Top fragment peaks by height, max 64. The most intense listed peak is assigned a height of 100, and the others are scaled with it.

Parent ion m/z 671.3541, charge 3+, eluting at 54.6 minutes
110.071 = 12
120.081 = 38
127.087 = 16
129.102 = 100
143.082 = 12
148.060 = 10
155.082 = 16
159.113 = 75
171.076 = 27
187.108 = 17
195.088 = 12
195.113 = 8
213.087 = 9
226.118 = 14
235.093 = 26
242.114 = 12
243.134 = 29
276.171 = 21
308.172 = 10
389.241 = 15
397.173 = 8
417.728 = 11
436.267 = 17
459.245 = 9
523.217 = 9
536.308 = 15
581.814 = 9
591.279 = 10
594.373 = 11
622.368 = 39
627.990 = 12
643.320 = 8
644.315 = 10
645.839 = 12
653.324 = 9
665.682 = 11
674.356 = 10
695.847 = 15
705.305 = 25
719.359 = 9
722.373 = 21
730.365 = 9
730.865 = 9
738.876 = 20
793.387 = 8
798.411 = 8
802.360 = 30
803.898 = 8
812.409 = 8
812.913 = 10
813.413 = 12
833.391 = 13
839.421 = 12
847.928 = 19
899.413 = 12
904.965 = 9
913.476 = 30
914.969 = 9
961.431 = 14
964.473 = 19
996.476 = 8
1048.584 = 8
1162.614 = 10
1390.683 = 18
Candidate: SVKLGHPDTLNQGEFKEL
Reliability: very strong, 99%
Elemental formula: C89H142N24O29; Backbone bonds with an ion: 9 of 17; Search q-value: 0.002; Source protein: Protein S100-A9 (S100A9, P06702); Position in protein: 23-40; Taxon: Homo sapiens; Neutral mass: 2011.040 Da
Marked peaks:
110.071 = 12 H immonium
120.081 = 38 F immonium
127.087 = 16 none
129.102 = 100 none
143.082 = 12 none
148.060 = 10 none
155.082 = 16 none
159.113 = 75 a2
171.076 = 27 none
187.108 = 17 b2
195.088 = 12 GH internal
195.113 = 8 none
213.087 = 9 PD internal
226.118 = 14 none
235.093 = 26 none
242.114 = 12 none
243.134 = 29 y2-H2O
276.171 = 21 FK internal
308.172 = 10 LGH internal
389.241 = 15 y3
397.173 = 8 none
417.728 = 11 b8^2+
436.267 = 17 KLGH internal
459.245 = 9 b9-H2O^2+
523.217 = 9 none
536.308 = 15 y4
581.814 = 9 b11^2+
591.279 = 10 none
594.373 = 11 a6
622.368 = 39 b6
627.990 = 12 none
643.320 = 8 none
644.315 = 10 none
645.839 = 12 b12^2+
653.324 = 9 none
665.682 = 11 parent-NH3^3+
674.356 = 10 b13^2+
695.847 = 15 y12^2+
705.305 = 25 none
719.359 = 9 none
722.373 = 21 y6
730.365 = 9 b14-NH3^2+
730.865 = 9 b14-NH3^2+ 13C
738.876 = 20 b14^2+
793.387 = 8 none
798.411 = 8 none
802.360 = 30 none
803.898 = 8 b15-NH3^2+
812.409 = 8 b15^2+
812.913 = 10 b15^2+ 13C
813.413 = 12 b15^2+ 13C2
833.391 = 13 none
839.421 = 12 none
847.928 = 19 none
899.413 = 12 none
904.965 = 9 y16-NH3^2+
913.476 = 30 y16^2+
914.969 = 9 none
961.431 = 14 none
964.473 = 19 y8
996.476 = 8 none
1048.584 = 8 b10
1162.614 = 10 b11
1390.683 = 18 y12

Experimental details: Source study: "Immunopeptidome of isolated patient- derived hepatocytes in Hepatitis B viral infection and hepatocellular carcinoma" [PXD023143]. The sample material stems from Homo sapiens. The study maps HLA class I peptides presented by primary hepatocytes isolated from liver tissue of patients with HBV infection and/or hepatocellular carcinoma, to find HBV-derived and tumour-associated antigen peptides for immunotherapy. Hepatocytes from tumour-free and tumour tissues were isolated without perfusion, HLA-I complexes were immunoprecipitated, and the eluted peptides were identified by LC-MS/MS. Experimental condition: extract: HLA-I bound peptides (immunoprecipitation). The peptides under study were measured in the absence of a protease digestion step. MS2 spectra: HCD, acquired on Orbitrap Fusion Lumos.